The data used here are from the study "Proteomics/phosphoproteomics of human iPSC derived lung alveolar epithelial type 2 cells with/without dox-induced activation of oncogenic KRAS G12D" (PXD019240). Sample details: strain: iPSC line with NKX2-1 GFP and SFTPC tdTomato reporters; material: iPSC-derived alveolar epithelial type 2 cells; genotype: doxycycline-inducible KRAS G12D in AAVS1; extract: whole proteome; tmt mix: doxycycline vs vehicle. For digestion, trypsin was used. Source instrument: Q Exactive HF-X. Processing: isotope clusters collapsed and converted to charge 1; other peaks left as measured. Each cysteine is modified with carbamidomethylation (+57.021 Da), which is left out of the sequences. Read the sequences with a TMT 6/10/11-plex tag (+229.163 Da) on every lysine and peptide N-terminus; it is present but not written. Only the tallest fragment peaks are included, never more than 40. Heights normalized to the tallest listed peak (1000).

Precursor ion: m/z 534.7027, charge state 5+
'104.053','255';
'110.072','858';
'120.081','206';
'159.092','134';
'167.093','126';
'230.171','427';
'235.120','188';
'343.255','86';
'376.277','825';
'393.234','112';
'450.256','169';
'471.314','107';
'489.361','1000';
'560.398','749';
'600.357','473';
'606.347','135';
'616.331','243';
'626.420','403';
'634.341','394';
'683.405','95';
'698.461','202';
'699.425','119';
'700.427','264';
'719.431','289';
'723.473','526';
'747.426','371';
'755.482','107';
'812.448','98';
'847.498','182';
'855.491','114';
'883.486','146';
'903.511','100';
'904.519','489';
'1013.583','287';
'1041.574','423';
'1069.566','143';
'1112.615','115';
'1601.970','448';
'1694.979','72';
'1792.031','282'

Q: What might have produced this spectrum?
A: YGPSLMPGGNKEAWPHIK
Probability correct: 0.99

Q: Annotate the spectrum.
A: 376.277 = y1+, 489.361 = y2+, 626.420 = y3+, 723.473 = y4+, 1694.979 = y11+, 1792.031 = y12+, 393.234 = b1+, 450.256 = b2+, 634.341 = b4+, 747.426 = b5+, 616.331 = b4-H2O+, 606.347 = a4+, 719.431 = a5+, 235.120 = int. PH, 683.405 = int. PGGNK, 812.448 = int. PGGNKE, 104.053 = Imm-M, 110.072 = Imm-H, 159.092 = Imm-W, 230.171 = whole tag

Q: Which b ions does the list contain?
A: b1, b2, b4 and b5.